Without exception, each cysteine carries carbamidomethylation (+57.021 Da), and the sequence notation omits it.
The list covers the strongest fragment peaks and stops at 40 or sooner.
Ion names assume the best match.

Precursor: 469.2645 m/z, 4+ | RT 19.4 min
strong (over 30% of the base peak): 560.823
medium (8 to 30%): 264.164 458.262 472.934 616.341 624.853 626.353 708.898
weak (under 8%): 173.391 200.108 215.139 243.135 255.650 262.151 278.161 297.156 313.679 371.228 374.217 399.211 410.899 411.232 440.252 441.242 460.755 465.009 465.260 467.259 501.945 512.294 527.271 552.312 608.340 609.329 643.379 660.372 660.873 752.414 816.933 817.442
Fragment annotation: [(560.823, "b(10)^2+"), (626.353, "b(6)"), (624.853, "b(11)^2+"), (616.341, "b(11)-NH3^2+"), (708.898, "y(13)^2+"), (458.262, "b(4)"), (472.934, "y(13)^3+"), (752.414, "y(14)^2+"), (374.217, "b(10)^3+"), (660.873, "y(12)^2+ isotope"), (660.372, "y(12)^2+"), (465.260, "precursor-NH3^4+ isotope"), (465.009, "precursor-NH3^4+"), (552.312, "b(10)-NH3^2+"), (527.271, "y(5)"), (278.161, "b(5)^2+"), (512.294, "y(9)^2+"), (501.945, "y(14)^3+"), (399.211, "y(3)"), (440.252, "b(4)-H2O"), (609.329, "b(6)-NH3"), (608.340, "b(6)-H2O"), (297.156, "int(PAQ)"), (262.151, "y(2)"), (816.933, "y(15)^2+"), (200.108, "y(3)^2+"), (441.242, "b(4)-NH3"), (243.135, "int(LE)"), (215.139, "int(LE-CO)"), (371.228, "b(3)"), (313.679, "b(6)^2+")]
Proposed peptides:
* KLESPAQPLRQVGAHSR (prob. 99%)
Intensity explained: 90% | Cleavages seen: 11 of 16 | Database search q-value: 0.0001 | Source protein: Uncharacterized protein (FEAC_03250, A0A0D8FXF9) | Location: 32-48 | Precursor neutral mass: 1873.029 Da

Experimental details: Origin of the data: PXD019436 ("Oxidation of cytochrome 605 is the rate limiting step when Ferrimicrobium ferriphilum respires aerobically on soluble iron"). The specimen is from Ferrimicrobium acidiphilum DSM 19497. The sample: run type: fraction series; strain: DSM 19497; material: cells; fraction: basic reverse phase fraction 09. Proteins were subjected to digestion with trypsin. Spectra were acquired by HCD fragmentation; the instrument was Orbitrap Fusion.